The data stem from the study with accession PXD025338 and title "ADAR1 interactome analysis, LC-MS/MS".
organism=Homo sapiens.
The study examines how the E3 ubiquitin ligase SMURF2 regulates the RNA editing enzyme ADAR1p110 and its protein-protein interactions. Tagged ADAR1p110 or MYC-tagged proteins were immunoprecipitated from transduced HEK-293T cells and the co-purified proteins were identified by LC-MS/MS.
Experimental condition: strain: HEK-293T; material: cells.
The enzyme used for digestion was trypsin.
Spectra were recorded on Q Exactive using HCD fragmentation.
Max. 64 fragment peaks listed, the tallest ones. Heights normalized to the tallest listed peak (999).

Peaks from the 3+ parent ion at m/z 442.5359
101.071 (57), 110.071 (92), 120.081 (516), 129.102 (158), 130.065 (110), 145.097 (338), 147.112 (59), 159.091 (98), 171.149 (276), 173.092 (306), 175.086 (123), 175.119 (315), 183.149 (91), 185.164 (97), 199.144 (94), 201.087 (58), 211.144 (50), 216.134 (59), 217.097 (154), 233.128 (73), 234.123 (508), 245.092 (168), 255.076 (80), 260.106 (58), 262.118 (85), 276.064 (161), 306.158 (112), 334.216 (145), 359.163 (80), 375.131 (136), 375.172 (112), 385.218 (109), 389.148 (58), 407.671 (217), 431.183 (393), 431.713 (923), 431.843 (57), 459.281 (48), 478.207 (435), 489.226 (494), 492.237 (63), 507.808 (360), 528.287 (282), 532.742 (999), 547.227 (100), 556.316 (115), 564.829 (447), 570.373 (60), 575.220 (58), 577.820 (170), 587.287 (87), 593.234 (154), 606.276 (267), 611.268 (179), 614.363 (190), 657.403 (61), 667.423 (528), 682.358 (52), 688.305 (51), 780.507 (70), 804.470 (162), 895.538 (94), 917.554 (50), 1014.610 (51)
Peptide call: NFSDLRN[+0.9840]GMDR
Estimated confidence: 99%
Formula: C53H84N18O20S
Calculated mass: 1324.5830 Da
Precursor mass error: +2.2 ppm
Source protein: Protein phosphatase 1B (PPM1B, O75688)
Position in protein: 119-129
Taxon: Homo sapiens
Neutral mass: 1324.586 Da
Order taken from the database: G8-D10
Assignments:
175.119  y1
478.207  y4
593.234  y5
375.172  y6^2
431.713  y7^2
489.226  y8^2
532.742  y9^2
606.276  y10^2
262.118  b2
575.220  y5-H2O
245.092  b2-NH3
234.123  a2
385.218  internal DLR
120.081  immonium F